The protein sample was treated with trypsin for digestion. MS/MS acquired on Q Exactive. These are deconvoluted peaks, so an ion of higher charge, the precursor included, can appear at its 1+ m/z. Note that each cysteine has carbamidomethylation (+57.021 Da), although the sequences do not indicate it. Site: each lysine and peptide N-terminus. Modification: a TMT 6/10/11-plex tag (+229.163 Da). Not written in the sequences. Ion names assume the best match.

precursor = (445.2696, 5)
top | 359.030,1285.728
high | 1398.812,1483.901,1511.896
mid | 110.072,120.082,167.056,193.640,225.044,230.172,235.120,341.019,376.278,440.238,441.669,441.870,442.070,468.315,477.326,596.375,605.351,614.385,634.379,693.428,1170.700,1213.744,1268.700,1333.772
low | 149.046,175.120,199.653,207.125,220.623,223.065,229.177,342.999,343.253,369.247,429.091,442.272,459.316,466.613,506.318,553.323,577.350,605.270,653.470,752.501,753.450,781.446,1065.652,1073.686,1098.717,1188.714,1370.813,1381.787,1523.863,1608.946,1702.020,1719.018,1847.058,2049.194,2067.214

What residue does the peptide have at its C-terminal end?
K, lysine.

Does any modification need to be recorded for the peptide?
No, none to report.

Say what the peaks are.
110.072 -> imm(H) | 120.082 -> imm(F) | 193.640 -> b1++ | 207.125 -> int PH-CO | 230.172 -> cleaved tag | 235.120 -> int PH | 376.278 -> y1 | 441.669 -> precursor-H2O^5 | 441.870 -> precursor-NH3^5 | 442.070 -> precursor-NH3^5 M+1 | 442.272 -> precursor-NH3^5 M+2 | 459.316 -> y2-H2O | 468.315 -> b2-NH3 | 477.326 -> y2 | 596.375 -> y3-H2O | 614.385 -> y3 | 693.428 -> y4-H2O | 752.501 -> b5 | 1170.700 -> b8 | 1268.700 -> b9-NH3 | 1285.728 -> b9 | 1370.813 -> a10 | 1381.787 -> b10-NH3 | 1398.812 -> b10 | 1483.901 -> a11 | 1511.896 -> b11 | 1523.863 -> y11-H2O | 1608.946 -> b12 | 1847.058 -> b14

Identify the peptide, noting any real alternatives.
RVPVAFRDDLLPHTK, probability 99%

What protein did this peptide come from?
Thiol:disulfide interchange protein (H16_A0161, Q0KFA8), residues 82 to 96.

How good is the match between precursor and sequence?
Calc. m/z 445.2693, error +0.7 ppm.

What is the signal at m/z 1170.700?
At m/z 1170.700: b8, corresponding to the first 8 residues (RVPVAFRD), charge 1+.

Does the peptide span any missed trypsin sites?
Missed cleavages: 2; C-terminal to R1 and R7.